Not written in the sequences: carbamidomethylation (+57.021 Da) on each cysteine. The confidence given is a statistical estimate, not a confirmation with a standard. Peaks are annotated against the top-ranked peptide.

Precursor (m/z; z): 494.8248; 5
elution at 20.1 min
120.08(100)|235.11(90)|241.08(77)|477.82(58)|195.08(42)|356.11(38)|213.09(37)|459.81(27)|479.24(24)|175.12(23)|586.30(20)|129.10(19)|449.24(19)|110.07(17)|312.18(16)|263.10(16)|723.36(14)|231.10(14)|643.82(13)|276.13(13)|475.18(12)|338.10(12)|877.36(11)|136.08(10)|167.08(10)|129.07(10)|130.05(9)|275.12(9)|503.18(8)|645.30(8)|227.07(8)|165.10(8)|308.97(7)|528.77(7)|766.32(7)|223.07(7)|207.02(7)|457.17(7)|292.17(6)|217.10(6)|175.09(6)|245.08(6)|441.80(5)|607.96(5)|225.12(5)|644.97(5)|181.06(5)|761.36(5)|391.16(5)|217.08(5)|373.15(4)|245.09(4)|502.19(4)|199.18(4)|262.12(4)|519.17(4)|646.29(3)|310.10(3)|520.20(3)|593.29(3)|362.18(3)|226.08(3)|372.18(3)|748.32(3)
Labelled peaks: y1 +R 175.12; y2 +H 312.18; y3 +H 449.24; y3++ 225.12; y4 +H 586.30; y5 +H 723.36; y5++ 362.18; y7++ +PH 479.24; y8++ +V 528.77; y9++ +E 593.29; y10++ +T 643.82; y14+++ 607.96; b2-H2O 241.08; b3-H2O 356.11; b4-H2O 503.18; b12-H2O++ 748.32; a2 231.10; internal-ED-CO 217.08; internal-ED-H2O 227.07; internal-DF-CO 235.11; internal-ED 245.08; internal-DF 263.10; internal-HH 275.12; internal-FQ 276.13; internal-YK 292.17; internal-PHH 372.18; internal-DFQ 391.16; internal-EDFQ 520.20; imm. H 110.07; imm. F 120.08; imm. Y 136.08
Sequences that fit: {"EEDFQDEYKTEVPHHHHHR": "99%"}
Mods: none; Precursor mass error: +1.2 ppm; Explained intensity: 62%; Bonds covered: 10 of 18; Protein match: Sarcoplasmic reticulum histidine-rich calcium-binding protein (HRC, P23327); Protein positions: 403-421; Residues the ladder does not order: E1-Q5, D6-K9, P13-H14

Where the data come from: Sample: Homo sapiens. Fragmentation method: HCD.